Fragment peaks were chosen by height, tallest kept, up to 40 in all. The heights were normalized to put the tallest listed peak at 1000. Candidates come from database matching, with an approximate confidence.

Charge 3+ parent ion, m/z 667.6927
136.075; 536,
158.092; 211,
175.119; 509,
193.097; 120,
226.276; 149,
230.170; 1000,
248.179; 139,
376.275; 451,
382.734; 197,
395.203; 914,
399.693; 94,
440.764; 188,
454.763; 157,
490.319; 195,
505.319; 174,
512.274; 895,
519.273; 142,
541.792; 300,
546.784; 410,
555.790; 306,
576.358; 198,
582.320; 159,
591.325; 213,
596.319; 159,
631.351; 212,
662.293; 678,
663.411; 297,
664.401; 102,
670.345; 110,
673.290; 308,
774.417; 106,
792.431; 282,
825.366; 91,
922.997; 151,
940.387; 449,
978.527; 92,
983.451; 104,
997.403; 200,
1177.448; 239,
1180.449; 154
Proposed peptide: (tmt)-NIIH(cam)GSDSVESAEK(tmt)
How sure: more likely than not, 70%
Peaks accounted for: whole tag at 230.170 | b7^2+ at 512.274 | y1 at 376.275 | b8-H2O^2+ at 546.784 | b8^2+ at 555.790 | y5 at 792.431 | y3 at 576.358 | b4^2+ at 382.734 | y2 at 505.319 | b9-H2O^2+ at 596.319 | b6^2+ at 454.763 | y5-H2O at 774.417 | y7 at 978.527

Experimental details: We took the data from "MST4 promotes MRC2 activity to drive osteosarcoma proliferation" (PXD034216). The biological material was derived from Homo sapiens. Experimental condition: strain: SaOS-2; material: osteosarcoma cells; tmt mix: MST4 overexpression and empty vector control, three replicates each. The digestion used trypsin. Fragmentation: HCD; instrument: Orbitrap Fusion.